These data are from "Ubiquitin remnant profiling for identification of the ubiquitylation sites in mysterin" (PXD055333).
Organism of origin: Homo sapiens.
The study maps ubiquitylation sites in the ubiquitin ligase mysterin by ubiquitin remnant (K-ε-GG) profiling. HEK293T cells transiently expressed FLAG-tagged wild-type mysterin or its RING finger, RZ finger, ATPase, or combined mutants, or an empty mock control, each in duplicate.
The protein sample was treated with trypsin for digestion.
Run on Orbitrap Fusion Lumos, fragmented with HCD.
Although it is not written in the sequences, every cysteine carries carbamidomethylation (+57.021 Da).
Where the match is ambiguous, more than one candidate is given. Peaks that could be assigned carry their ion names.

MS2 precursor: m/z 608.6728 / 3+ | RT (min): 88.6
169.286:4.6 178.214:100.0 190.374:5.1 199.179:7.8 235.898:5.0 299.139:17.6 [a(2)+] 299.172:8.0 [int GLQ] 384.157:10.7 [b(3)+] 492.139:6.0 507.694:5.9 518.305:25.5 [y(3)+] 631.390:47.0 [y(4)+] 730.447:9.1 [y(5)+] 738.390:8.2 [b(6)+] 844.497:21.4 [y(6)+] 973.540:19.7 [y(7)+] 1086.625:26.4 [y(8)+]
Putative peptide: YYGLQILENVIK[GG]TR - 99%
Modifications: a diglycine remnant of ubiquitin on K12
Calculated mass: 1822.9941 Da
Error: +1.3 ppm
Share of listed intensity explained: 59%
Cleavages seen: 7 of 13
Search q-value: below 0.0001
From protein: Exportin-1 (XPO1, O14980)
Protein positions: 77-90
Organism: Homo sapiens